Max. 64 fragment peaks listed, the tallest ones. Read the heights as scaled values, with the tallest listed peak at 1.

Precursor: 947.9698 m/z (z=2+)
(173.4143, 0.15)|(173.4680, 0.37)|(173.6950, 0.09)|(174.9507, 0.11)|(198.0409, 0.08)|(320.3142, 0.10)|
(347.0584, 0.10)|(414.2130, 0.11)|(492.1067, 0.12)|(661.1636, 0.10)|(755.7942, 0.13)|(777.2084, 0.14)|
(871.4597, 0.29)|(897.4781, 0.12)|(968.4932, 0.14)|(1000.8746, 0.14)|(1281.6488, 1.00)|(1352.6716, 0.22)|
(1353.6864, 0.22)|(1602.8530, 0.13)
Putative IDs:
1. LNWEAPSEAFDSFLLR, 0.90
Matched intensity: 43%; Bonds covered: 4 of 15; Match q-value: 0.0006; Neutral mass: 1893.925 Da
What each peak is: 414.2130 b3; 897.4781 y7; 1281.6488 y11; 1352.6716 y12; 1353.6864 y12+i

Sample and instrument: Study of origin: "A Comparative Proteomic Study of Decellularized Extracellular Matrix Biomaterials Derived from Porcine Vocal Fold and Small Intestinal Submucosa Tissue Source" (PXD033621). Derived from Sus scrofa. Sample details: material: vocal fold; treatment: native (not decellularized). Proteolysis was carried out with trypsin. Which instrument? Orbitrap Fusion.